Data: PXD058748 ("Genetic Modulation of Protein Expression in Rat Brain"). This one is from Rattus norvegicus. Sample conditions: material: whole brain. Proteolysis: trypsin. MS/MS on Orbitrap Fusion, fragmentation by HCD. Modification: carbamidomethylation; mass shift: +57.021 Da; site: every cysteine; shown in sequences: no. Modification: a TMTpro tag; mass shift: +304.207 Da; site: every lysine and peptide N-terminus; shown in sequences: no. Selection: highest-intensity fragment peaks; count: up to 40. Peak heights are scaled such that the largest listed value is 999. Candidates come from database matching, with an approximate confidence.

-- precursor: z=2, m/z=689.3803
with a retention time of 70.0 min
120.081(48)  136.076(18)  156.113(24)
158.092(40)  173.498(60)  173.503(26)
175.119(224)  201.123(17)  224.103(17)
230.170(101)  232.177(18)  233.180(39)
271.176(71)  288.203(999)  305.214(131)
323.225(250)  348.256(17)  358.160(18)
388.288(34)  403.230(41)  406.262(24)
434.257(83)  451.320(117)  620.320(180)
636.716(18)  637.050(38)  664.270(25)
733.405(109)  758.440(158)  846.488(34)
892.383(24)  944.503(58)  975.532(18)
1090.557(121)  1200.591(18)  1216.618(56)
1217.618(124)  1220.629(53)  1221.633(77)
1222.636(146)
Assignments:
175.119,y1 +R
288.203,y2 +I
403.230,y3 +D
758.440,y6 +LLE
944.503,y8 +AD
434.257,b1 +E
620.320,b3 +AD
733.405,b4 +L
846.488,b5 +L
975.532,b6 +E
1090.557,b7 +D
158.092,y1-NH3
271.176,y2-NH3
406.262,a1
358.160,LED internal
305.214,cleaved tag
Match: EADLLEDIR - high
Formula: C53[13C]7H101N13[15N]2O21; Precursor error: -0.8 ppm; Bonds covered: 7 of 8; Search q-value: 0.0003; Protein: F-BAR and double SH3 domains protein 1 (Fchsd1, A6J3E2); Measured neutral mass: 1376.746 Da; Stretches of unproven order: A2-D3